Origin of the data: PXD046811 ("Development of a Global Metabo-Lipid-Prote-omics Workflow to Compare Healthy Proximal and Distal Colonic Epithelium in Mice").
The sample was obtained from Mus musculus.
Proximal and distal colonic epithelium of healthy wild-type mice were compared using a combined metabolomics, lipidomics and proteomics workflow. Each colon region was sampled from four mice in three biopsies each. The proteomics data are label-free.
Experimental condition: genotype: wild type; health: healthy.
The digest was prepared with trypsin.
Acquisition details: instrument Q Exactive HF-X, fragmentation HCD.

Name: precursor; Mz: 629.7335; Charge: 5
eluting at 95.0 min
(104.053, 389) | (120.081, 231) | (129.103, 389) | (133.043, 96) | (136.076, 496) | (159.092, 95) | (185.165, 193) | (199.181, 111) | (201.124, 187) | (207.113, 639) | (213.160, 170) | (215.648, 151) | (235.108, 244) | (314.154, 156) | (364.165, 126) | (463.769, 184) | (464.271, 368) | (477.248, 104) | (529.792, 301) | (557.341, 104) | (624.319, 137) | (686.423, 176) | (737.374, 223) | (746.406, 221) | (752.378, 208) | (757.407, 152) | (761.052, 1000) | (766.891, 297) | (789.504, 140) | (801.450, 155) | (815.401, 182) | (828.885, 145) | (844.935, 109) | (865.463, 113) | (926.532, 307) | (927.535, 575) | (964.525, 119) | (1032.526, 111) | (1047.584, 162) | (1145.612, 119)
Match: KVDLSKPLVATC(cam)GSGVTAC(cam)HVVLGAFLC(cam)GK - good
Modifications: carbamidomethylation on C12, carbamidomethylation on C19 and carbamidomethylation on C28
Chemical formula: C137H230N38O40S3
Calculated mass: 3143.6294 Da
Matched intensity: 23%
Cleavages seen: 9 of 29
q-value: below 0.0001
Protein: 3-mercaptopyruvate sulfurtransferase (Mpst, Q99J99)
Position in protein: 237-266
Organism: Mus musculus
Residues whose order the peaks leave open: K1-S14, T17-V21, G24-A25, C28-K30
Peak annotations: imm F 120.081, y1-H2O 129.103, imm C(cam) 133.043, y3 364.165, y4 477.248, y5 624.319, y7 752.378, b15^2 757.407, y14^2 766.891, y16^2 844.935, y8 865.463, y9 964.525, b20-H2O^2 1032.526